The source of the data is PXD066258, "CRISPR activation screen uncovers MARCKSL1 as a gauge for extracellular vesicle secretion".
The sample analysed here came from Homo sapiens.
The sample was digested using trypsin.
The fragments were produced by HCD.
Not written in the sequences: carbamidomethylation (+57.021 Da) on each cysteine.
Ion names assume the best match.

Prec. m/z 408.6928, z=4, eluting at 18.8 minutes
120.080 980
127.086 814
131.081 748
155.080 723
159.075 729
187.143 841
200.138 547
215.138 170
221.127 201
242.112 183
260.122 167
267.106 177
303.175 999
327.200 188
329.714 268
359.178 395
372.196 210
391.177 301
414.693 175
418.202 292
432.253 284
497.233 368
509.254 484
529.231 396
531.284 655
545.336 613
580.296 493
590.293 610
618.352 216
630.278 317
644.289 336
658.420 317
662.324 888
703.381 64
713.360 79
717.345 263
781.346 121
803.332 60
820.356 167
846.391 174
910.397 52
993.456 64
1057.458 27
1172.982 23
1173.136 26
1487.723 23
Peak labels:
644.289 → y5
781.346 → y6
391.177 → y6^2
1057.458 → y8
529.231 → y8^2
630.278 → y10^2
159.075 → b2
260.122 → b3
372.196 → y3-CH4SO
509.254 → y4-CH4SO
717.345 → y6-CH4SO
359.178 → y6-CH4SO^2
846.391 → y7-CH4SO
993.456 → y8-CH4SO
497.233 → y8-CH4SO^2
242.112 → b3-H2O
131.081 → a2
120.080 → Imm-F
Peptide: TGTITTFEHAHNM(ox)R
Assignment confidence: secure, 99%
Not ruled out: none in contention
Modifications: oxidation on M13; Precursor error: -6.2 ppm; Intensity explained: 39%; Bond coverage: 6 of 13; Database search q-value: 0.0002; Organism: Homo sapiens; Observed mass: 1630.742 Da